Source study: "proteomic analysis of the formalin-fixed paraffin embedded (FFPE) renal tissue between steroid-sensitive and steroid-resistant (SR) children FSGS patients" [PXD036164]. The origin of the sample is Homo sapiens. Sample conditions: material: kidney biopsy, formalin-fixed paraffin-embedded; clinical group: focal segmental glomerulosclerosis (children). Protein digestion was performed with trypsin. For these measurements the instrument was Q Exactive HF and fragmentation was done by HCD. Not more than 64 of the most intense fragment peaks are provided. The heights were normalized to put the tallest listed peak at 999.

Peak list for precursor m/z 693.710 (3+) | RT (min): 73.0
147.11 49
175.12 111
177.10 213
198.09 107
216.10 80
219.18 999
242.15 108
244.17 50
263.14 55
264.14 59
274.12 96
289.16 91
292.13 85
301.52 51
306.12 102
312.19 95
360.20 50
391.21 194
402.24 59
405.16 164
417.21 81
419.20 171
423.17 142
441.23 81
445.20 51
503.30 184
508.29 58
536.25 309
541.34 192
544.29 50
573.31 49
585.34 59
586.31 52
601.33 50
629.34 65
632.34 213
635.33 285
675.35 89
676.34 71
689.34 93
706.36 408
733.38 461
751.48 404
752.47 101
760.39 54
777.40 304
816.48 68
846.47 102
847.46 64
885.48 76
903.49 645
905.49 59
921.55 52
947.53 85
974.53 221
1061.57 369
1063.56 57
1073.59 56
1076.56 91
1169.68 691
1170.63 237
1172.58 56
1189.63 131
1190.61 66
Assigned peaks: 175.12 [y1] | 177.10 [a1] | 198.09 [internal QS-H2O] | 216.10 [internal QS] | 242.15 [internal IQ] | 274.12 [b2-H2O] | 289.16 [y2] | 292.13 [b2] | 402.24 [y3] | 405.16 [b3-H2O] | 423.17 [b3] | 503.30 [y4] | 536.25 [b4] | 586.31 [y11-H2O++] | 632.34 [y5] | 635.33 [b5] | 706.36 [b6] | 733.38 [y6] | 777.40 [b7] | 846.47 [y7] | 885.48 [y8-H2O] | 903.49 [y8] | 974.53 [y9] | 1061.57 [y10] | 1189.63 [y11]
Sequences that fit:
1. [Carbamidomethyl]-FSMLVAAIQSAGLTETLNR	0.70
2. anything else	0.30